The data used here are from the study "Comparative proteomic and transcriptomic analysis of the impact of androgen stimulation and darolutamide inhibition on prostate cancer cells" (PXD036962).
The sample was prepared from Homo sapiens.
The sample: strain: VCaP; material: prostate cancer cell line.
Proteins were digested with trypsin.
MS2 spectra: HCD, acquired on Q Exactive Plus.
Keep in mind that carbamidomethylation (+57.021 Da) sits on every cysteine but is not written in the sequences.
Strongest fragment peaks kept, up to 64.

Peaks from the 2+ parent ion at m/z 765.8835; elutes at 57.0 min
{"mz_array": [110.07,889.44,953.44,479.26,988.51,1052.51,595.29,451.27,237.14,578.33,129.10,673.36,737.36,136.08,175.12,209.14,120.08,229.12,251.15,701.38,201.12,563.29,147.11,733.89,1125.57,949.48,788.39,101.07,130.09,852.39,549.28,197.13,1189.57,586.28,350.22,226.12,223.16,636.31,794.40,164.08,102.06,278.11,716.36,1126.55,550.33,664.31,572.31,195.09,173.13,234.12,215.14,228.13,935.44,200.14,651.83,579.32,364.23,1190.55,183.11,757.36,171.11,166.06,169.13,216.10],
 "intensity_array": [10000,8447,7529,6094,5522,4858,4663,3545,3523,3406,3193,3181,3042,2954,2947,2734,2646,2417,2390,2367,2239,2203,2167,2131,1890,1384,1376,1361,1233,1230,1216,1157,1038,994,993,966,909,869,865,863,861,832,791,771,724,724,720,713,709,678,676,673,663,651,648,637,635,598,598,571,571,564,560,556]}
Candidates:
1) N(+0.98)LLHVTDTGVGM(+15.99)TR (0.98)
Mods: deamidation on N1 and oxidation on M12
Chemical formula: C63H107N19O23S
Share of listed intensity explained: 73%
Protein: Endoplasmin (HSP90B1, P14625)
Residues: 143-156
Protein's organism: Homo sapiens
Peak labels: [(175.12, "y1"), (636.31, "y6"), (737.36, "y7"), (852.39, "y8"), (953.44, "y9"), (1052.51, "y10"), (1189.57, "y11"), (595.29, "y11^2+"), (651.83, "y12^2+"), (229.12, "b2"), (479.26, "b4"), (578.33, "b5"), (794.40, "b7"), (572.31, "y6-CH4SO"), (673.36, "y7-CH4SO"), (788.39, "y8-CH4SO"), (889.44, "y9-CH4SO"), (988.51, "y10-CH4SO"), (1125.57, "y11-CH4SO"), (563.29, "y11-CH4SO^2+"), (586.28, "y11-H2O^2+"), (201.12, "a2"), (451.27, "a4"), (550.33, "a5"), (733.89, "precursor-CH4SO^2+"), (757.36, "precursor-NH3^2+"), (209.14, "HV-CO internal"), (223.16, "LH-CO internal"), (237.14, "HV internal"), (251.15, "LH internal"), (350.22, "LHV internal"), (364.23, "LLH internal"), (110.07, "imm(H)")]